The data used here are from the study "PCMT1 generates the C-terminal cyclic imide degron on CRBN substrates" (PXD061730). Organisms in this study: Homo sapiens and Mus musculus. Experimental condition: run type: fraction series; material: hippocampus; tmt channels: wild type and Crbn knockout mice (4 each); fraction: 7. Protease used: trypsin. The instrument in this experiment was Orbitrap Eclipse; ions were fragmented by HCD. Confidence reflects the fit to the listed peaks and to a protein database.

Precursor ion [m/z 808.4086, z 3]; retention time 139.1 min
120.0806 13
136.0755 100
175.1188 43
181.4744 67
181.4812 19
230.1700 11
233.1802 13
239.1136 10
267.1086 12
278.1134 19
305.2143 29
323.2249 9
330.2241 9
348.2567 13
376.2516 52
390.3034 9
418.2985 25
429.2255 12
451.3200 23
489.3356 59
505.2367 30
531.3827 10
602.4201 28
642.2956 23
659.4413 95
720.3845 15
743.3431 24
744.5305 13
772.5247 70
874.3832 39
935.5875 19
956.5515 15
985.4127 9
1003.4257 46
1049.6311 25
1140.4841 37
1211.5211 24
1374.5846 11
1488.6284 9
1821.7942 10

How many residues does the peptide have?
19 residues.

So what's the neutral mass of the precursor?
Neutral mass = 3 × (m/z − 1.00728) = 2422.204 Da.

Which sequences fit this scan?
- [TMTpro]-AIIGLYNYAHEMTHGASDR, 0.99

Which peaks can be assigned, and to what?
immonium Y = 136.0755, b4 = 659.4413, b5 = 772.5247, b2 = 489.3356, b1 = 376.2516, y9 = 1003.4257, y1 = 175.1188, y8 = 874.3832, y10 = 1140.4841, y5 = 505.2367, intact tag = 305.2143, b3 = 602.4201, b7 = 1049.6311, y7 = 743.3431, y11 = 1211.5211, y6 = 642.2956, int YN = 278.1134, b6 = 935.5875, a5 = 744.5305, a1 = 348.2567, int HE = 267.1086, y12 = 1374.5846, y16 = 1821.7942, int TH = 239.1136, y13 = 1488.6284, y9-H2O = 985.4127

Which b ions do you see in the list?
b1, b2, b3, b4, b5, b6 and b7.

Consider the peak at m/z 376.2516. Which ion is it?
Peak m/z 376.2516 -> b1: the first residue (A), charge 1+.

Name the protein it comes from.
Nck-associated protein 1 (NCKAP1, Q9Y2A7, Homo sapiens), residues 155 to 173; the same sequence is also encoded elsewhere (other genes: 1).

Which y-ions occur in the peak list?
y1, y5, y6, y7, y8, y9, y10, y11, y12, y13 and y16.